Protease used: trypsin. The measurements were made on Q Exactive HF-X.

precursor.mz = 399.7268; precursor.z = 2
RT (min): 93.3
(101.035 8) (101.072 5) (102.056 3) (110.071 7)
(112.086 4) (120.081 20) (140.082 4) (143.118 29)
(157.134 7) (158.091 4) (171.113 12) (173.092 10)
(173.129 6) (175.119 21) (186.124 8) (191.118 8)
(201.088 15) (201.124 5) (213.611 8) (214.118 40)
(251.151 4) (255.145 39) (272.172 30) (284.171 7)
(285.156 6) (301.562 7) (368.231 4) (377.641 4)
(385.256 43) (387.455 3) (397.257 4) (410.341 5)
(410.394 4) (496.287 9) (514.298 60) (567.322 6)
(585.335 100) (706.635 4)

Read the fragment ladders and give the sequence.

The 2+ precursor ion, m/z 399.7268, has neutral mass 797.439 Da.

Starting from water plus a proton (19.018), the y series reads from the C-terminus:
y1 175.119: +156.101 = R
y2 272.172: +97.053 = P
y3 385.256: +113.084 = L/I
y4 514.298: +129.042 = E
y5 585.335: +71.037 = A
Step from the final y ion to the whole peptide (MH+): 213.11 = tentatively G + R, or N + V, order unknown

b ladder from the N-terminus, baseline proton = 1.007:
b1 101.035: +100.028 = G with the terminal +43.01
b2 214.118: +113.083 = L/I
b3 285.156: +71.038 = A

The peptide [+43.0058]-GLAELPR is the match, with a theoretical mass of 797.440 Da. The masses do not tell L from I, so that choice is not read from the ladders.

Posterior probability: 85%
Fragment matches:
- b1+, 101.035
- immonium E, 102.056
- immonium R-NH3, 112.086
- y1-NH3+, 158.091
- int(AE-CO), 173.092
- y1+, 175.119
- a2+, 186.124
- int(AE), 201.088
- b2+, 214.118
- y2-NH3+, 255.145
- y2+, 272.172
- b3+, 285.156
- y3-NH3+, 368.231
- y3+, 385.256
- y4-H2O+, 496.287
- y4+, 514.298
- y5-H2O+, 567.322
- y5+, 585.335